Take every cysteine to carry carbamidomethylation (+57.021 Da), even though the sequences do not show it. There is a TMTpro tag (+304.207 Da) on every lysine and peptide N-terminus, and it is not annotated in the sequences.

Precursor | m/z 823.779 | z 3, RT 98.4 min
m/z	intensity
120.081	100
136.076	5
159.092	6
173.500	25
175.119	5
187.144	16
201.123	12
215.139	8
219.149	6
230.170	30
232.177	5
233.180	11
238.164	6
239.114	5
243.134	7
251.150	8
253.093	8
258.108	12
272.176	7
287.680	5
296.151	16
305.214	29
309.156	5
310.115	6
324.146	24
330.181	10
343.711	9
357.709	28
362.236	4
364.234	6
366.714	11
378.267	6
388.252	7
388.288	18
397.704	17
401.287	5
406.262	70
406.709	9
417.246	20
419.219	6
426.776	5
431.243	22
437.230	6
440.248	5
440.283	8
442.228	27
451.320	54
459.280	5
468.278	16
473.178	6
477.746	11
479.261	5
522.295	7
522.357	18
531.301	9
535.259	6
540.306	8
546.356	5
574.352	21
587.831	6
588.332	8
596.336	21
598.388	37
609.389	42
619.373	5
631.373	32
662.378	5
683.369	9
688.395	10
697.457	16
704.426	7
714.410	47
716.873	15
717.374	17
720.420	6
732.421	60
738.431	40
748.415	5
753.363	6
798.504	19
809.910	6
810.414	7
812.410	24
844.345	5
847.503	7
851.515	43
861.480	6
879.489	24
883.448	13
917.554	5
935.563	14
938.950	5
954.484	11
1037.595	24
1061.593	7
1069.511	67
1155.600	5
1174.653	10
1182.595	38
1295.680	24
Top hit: YQSEAADLIHWLESAK, 0.99
Chemical formula: C100[13C]14H175N23[15N]4O33
Calculated mass: 2468.3197 Da
Intensity explained: 37%
Backbone bonds with an ion: 15 of 15
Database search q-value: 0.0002
Stretches of unproven order: none
Interpreted peaks: 136.076 is Y immonium, 159.092 is W immonium, 258.108 is int(AAD), 305.214 is tag ion, 364.234 is int(LIH), 437.230 is int(IHW), 440.283 is a1, 451.320 is y1, 468.278 is b1, 479.261 is int(DLIH), 522.357 is y2, 587.831 is y7²⁺, 588.332 is y7²⁺ M+1, 596.336 is b2, 609.389 is y3, 683.369 is b3, 716.873 is b10²⁺, 717.374 is b10²⁺ M+1, 720.420 is y4-H2O, 738.431 is y4, 809.910 is b11²⁺, 810.414 is b11²⁺ M+1, 812.410 is b4, 851.515 is y5, 883.448 is b5, 954.484 is b6, 1037.595 is y6, 1069.511 is b7, 1174.653 is y7, 1182.595 is b8, 1295.680 is b9

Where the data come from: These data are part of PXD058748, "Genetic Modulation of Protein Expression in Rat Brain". The sample was taken from Rattus norvegicus. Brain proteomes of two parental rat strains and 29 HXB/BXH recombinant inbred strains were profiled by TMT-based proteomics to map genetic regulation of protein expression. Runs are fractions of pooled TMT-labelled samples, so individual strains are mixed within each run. The protein sample was treated with trypsin for digestion. The fragmentation method was HCD, and the measurements were made on Orbitrap Fusion.